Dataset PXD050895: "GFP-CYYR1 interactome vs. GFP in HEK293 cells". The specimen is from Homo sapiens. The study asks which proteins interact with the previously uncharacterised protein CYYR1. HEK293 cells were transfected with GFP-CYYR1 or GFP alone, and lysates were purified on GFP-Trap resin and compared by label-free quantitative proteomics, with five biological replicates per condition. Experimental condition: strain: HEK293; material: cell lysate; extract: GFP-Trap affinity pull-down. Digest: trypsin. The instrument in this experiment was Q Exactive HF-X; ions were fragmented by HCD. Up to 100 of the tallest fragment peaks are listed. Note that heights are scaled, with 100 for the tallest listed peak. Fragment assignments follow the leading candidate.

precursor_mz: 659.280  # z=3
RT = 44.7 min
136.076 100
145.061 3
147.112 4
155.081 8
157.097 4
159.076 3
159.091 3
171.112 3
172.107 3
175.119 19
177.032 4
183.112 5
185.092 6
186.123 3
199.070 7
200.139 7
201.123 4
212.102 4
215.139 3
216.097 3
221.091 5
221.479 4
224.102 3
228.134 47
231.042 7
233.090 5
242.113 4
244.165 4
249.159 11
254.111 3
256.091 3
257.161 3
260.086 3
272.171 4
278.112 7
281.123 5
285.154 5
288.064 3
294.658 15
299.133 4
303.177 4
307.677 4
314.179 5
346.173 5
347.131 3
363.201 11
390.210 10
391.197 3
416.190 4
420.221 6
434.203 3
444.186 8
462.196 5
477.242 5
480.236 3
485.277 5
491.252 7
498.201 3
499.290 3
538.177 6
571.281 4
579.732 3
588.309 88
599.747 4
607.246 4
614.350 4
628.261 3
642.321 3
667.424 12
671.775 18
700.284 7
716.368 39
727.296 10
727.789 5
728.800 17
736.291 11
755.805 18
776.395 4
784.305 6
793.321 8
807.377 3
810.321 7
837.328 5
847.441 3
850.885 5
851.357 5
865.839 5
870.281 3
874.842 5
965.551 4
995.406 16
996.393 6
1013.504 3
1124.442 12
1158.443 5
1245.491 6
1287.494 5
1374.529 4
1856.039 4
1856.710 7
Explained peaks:
| m/z | ion |
|---|---|
| 147.112 | y1+ +K |
| 477.242 | y4+ +MAQ |
| 793.321 | b7+ |
| 995.406 | b9+ +DS |
| 1124.442 | b10+ +E |
| 257.161 | y2-H2O+ |
| 628.261 | b6-H2O+ |
Putative peptide: DNSSLEFDSEM(+15.99)VEMAQK
Confidence in the match: 85%
Other possibilities: DNSSLEFDSEMVEM(+15.99)AQK - 5%
Localization is not certain.
PTMs: oxidation on M11
Share of listed intensity explained: 6%
Cleavages seen: 5 of 16
Protein's organism: Homo sapiens